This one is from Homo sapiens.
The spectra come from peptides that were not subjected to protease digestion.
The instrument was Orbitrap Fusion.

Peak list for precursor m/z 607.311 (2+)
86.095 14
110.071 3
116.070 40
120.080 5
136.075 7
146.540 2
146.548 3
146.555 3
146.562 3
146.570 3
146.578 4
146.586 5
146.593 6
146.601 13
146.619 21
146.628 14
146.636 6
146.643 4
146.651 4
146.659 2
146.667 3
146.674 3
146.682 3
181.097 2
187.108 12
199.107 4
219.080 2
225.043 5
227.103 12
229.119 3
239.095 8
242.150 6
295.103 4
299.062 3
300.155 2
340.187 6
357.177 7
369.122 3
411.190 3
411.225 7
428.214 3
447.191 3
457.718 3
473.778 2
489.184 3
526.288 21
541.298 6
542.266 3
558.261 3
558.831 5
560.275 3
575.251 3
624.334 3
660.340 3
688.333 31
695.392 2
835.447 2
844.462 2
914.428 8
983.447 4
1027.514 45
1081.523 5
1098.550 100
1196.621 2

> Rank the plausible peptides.
LQDIAM[Oxidation]PELAP (prob. 98%)

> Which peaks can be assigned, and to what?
{"imm. L/I": 86.095, "y1": 116.070, "y2": 187.108, "int PE-CO": 199.107, "int AM[Oxidation]": 219.080, "int PE": 227.103, "int DI": 229.119, "b2": 242.150, "int DIA": 300.155, "int PEL": 340.187, "b3": 357.177, "y4-H2O": 411.225, "int QDIA": 428.214, "int DIAM[Oxidation]": 447.191, "y5": 526.288, "b5": 541.298, "b6-CH4SO": 624.334, "a6": 660.340, "b6": 688.333, "b8": 914.428, "b9": 1027.514, "b10-NH3": 1081.523, "b10": 1098.550}

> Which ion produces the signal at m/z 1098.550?
m/z 1098.550: b10, the first 10 residues (LQDIAMPELA), charge 1+.

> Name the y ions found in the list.
y1, y2 and y5.